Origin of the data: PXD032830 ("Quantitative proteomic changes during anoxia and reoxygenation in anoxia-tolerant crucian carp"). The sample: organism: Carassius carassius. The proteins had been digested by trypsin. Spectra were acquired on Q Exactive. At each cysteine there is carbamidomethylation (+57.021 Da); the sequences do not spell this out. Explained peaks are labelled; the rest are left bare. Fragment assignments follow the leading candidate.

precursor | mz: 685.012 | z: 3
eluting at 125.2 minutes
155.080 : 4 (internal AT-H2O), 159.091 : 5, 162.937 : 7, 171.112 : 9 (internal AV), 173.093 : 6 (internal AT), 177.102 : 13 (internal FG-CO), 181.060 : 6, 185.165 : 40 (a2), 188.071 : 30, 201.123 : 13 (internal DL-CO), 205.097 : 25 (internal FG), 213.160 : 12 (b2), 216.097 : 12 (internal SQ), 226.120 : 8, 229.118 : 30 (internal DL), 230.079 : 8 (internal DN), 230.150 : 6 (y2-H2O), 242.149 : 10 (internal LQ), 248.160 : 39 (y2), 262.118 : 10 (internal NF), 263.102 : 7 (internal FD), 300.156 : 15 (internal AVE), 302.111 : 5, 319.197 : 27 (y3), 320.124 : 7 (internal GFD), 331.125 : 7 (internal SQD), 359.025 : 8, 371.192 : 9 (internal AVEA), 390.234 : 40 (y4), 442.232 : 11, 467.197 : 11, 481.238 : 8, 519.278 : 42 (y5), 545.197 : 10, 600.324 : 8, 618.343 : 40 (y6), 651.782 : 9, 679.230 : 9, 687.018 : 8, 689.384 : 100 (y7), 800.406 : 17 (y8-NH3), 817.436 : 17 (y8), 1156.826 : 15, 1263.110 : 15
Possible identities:
1. LVSQDNFGFDLQAVEAATK | 90%
Modified residues: none | Calculated monoisotopic mass: 2052.0164 Da | Bonds covered: 8 of 18